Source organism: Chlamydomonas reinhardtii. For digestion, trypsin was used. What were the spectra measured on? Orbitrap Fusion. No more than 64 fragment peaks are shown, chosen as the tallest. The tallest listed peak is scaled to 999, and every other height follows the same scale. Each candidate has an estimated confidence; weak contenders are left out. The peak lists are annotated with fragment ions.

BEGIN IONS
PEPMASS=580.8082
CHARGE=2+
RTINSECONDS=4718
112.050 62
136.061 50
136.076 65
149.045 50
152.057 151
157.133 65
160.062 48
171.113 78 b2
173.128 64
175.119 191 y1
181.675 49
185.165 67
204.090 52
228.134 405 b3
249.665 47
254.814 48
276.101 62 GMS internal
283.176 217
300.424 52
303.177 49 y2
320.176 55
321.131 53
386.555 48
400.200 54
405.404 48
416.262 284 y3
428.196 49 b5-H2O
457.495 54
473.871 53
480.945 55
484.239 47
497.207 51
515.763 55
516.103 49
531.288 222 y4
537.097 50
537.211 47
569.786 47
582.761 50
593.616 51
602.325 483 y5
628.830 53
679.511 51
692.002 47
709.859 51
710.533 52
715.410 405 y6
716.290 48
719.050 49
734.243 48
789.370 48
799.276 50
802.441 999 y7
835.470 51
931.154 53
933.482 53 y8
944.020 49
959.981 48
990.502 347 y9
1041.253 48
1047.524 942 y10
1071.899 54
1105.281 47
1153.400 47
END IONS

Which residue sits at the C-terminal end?
That is arginine (R).

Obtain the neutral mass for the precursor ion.
1159.602 Da [(m/z − 1.00728) × 2].

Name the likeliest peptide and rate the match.
1. IGGMSLADLQR	0.99

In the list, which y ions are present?
y1, y2, y3, y4, y5, y6, y7, y8, y9 and y10.

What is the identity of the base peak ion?
Peak at m/z 802.441, assigned y7: the last 7 residues (SLADLQR), charge 1+.

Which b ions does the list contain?
b2 and b3.